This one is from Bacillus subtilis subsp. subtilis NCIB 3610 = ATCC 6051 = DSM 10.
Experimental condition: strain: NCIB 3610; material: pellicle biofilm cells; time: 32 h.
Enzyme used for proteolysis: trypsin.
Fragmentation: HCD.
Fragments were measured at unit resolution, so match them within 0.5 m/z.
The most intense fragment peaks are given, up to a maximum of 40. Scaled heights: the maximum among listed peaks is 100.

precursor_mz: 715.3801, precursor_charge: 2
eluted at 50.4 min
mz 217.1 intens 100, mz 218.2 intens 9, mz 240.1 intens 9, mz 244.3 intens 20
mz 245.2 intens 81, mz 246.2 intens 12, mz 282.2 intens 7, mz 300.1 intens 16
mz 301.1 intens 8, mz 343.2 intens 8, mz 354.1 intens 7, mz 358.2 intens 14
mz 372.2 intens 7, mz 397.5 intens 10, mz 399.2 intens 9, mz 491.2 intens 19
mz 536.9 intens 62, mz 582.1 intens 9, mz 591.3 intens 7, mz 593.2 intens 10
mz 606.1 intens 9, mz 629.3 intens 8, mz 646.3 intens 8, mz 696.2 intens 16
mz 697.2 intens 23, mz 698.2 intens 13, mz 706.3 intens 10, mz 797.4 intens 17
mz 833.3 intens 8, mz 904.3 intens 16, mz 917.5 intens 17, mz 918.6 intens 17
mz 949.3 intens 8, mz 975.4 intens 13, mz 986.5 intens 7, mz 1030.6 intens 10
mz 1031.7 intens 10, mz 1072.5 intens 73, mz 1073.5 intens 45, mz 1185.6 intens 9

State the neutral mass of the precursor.
1428.746 Da = 2 × (m/z − 1.00728).

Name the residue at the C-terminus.
Lysine, symbol K.

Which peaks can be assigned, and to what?
* 491.2 = y4
* 606.1 = y5 +D
* 833.3 = y7 +NL
* 904.3 = y8 +A
* 975.4 = y9 +A
* 1072.5 = y10 +P
* 536.9 = y10++
* 1185.6 = y11 +I
* 593.2 = y11++
* 245.2 = b2 +MI
* 358.2 = b3 +I
* 217.1 = a2
* 706.3 = precursor-H2O++
* 1073.5 = y10 isotope

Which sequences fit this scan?
MIIPAANLDGWTK (very strong, 99%)

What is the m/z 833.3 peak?
m/z 833.3 = y7; the last 7 residues (NLDGWTK), charge 1+.

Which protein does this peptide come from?
DNA repair protein RadA (radA, P37572), residues 424 to 436.

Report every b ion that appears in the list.
b2 and b3.